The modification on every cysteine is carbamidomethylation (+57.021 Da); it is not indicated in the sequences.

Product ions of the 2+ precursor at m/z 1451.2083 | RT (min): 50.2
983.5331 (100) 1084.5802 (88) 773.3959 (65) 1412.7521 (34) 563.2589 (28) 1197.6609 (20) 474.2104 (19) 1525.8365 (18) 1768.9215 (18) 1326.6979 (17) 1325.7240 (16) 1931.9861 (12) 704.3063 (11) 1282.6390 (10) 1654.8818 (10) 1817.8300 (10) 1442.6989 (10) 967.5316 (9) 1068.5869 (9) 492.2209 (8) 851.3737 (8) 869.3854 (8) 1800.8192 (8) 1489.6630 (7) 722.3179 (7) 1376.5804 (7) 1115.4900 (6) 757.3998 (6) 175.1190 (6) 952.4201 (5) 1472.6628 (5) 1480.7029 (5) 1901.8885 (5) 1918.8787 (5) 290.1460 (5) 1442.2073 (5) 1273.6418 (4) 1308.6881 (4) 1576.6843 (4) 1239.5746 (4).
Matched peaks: y1 +R (175.12) | y2 +D (290.15) | y3 +W[+15.9949] (492.22) | y4 +A (563.26) | y6 +PI (773.40) | y8 +PL (983.53) | y9 +T (1084.58) | y10 +I (1197.66) | y11 +Q (1325.72) | y12 +S (1412.75) | y13 +L (1525.84) | y14 +E (1654.88) | y15 +N (1768.92) | y16 +Y (1931.99) | y21^2 (1282.64) | b6 (722.32) | b7 +F (869.39) | b11 (1376.58) | b12 +L (1489.66) | b13 +S (1576.68) | b15 +QI (1817.83) | b16 +T (1918.88) | y3-H2O (474.21) | y11-NH3 (1308.69) | y21-H2O^2 (1273.64) | b6-H2O (704.31) | b7-H2O (851.37) | b8-H2O (952.42) | b9-H2O (1115.49) | b15-NH3 (1800.82) | precursor-H2O^2 (1442.21) | precursor-NH3^2 (1442.70)
Sequence: SYSPTWFTYNELSQITPLPIAW[+15.9949]DR
Posterior probability: 0.90
Chemical formula: C136H193N31O40
Monoisotopic mass: 2900.4021 Da
Precursor error: -0.0 ppm
Matched intensity: 90%
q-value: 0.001
Taxon: Ferrimicrobium acidiphilum
Residues the ladder does not order: S1-S3, P4-W6, P17-L18, P19-I20

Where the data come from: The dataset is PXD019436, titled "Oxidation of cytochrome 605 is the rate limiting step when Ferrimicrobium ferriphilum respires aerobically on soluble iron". Organism: Ferrimicrobium acidiphilum DSM 19497. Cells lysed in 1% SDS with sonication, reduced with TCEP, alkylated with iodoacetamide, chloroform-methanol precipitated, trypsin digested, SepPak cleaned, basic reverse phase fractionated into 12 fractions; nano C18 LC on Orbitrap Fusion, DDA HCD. Recorded for this sample: strain: DSM 19497; material: cells. The sample was digested using trypsin. Spectra were recorded on Orbitrap Fusion using HCD fragmentation.